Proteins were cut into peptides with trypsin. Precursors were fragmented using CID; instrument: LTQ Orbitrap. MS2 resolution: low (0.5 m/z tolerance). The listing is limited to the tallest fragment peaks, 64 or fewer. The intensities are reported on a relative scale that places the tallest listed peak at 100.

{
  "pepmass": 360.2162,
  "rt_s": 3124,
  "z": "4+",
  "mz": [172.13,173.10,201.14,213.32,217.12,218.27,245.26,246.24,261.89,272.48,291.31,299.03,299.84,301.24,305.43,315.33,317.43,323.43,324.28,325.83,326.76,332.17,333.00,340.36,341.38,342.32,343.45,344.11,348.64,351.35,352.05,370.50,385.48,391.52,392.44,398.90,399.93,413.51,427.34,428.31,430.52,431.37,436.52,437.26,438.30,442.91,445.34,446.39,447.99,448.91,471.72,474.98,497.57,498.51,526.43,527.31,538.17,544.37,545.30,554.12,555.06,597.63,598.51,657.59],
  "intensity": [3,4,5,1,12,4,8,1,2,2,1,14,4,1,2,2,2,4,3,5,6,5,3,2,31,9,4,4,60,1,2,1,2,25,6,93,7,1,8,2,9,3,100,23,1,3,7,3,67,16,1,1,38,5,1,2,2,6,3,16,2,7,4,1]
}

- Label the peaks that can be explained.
  y6++ 391.52
y7++ +L 447.99
y7+++ 299.03
y8++ +V 497.57
y9++ +L 554.12
y10++ +S 597.63
y10+++ 398.90
y11+++ +L 436.52
b2 +ML 245.26
b3 +S 332.17
b4 +L 445.34
b5 +V 544.37
y11-H2O+++ 430.52
b4-H2O 427.34
a2 217.12
b4-H2O M+1 428.31
b4 M+1 446.39

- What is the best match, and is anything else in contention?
    MLSLVLMHKPLR, probability 99%

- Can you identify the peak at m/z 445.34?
  The peak at m/z 445.34 comes from b4, that is, the first 4 residues (MLSL), charge 1+.